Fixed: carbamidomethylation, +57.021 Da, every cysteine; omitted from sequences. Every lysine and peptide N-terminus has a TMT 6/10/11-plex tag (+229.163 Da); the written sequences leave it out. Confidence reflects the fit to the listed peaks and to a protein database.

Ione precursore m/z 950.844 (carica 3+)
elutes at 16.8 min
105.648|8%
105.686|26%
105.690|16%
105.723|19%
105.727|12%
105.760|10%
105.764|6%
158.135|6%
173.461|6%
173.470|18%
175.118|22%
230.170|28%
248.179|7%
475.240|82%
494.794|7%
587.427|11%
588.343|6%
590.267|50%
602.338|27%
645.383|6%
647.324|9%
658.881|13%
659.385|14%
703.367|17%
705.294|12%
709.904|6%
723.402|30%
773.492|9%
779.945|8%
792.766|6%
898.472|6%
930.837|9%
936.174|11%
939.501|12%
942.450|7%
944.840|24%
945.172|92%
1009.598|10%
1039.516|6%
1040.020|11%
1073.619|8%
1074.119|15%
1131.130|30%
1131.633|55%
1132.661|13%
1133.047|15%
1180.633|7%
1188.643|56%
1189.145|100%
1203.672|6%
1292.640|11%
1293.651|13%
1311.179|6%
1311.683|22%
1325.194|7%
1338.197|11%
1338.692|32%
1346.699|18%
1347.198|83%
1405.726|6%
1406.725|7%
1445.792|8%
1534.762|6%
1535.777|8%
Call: KGESQTNIEITKEDDWNR - 0.99
PTMs: only the fixed ones | Formula: C114[13C]12H203N30[15N]3O41 | Precursor neutral mass: 2849.510 Da | Order not fixed by the main ion series: G2-E3, S4-Q5, T6-N7, T11-E13, W16-N17
Explained peaks: 175.12 -> y1, 230.17 -> cleaved tag, 475.24 -> y3, 494.79 -> b5++, 587.43 -> b1, 590.27 -> y4, 602.34 -> b7++, 658.88 -> b8++, 659.39 -> b8++ M+1, 703.37 -> y9++, 705.29 -> y5, 723.40 -> b9++, 773.49 -> b3, 779.95 -> b10++, 944.84 -> precursor-H2O+++, 945.17 -> precursor-NH3+++, 1039.52 -> y15++, 1040.02 -> y15++ M+1, 1073.62 -> b13++, 1074.12 -> b13++ M+1, 1131.13 -> b14++, 1131.63 -> b14++ M+1, 1188.64 -> b15++, 1189.15 -> b15++ M+1, 1203.67 -> b7, 1292.64 -> y8, 1293.65 -> y8 M+1, 1405.73 -> y9, 1406.73 -> y9 M+1, 1445.79 -> b9, 1534.76 -> y10, 1535.78 -> y10 M+1

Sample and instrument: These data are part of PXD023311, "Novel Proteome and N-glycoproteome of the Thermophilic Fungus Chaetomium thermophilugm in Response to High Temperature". Species sampled: Thermochaetoides thermophila. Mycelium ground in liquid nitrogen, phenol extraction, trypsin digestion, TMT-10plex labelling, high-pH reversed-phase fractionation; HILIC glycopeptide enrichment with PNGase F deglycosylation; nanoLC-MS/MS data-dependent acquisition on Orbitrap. Sample conditions: strain: CGMCC 3.17990; material: mycelium; medium: CCM medium; time: 3 days growth; temperature: 30, 50 and 55 °C mixed in one TMT set; fraction: 12. Proteolysis was carried out with trypsin. The mass spectrometer used was Q Exactive Plus, with HCD as the fragmentation method.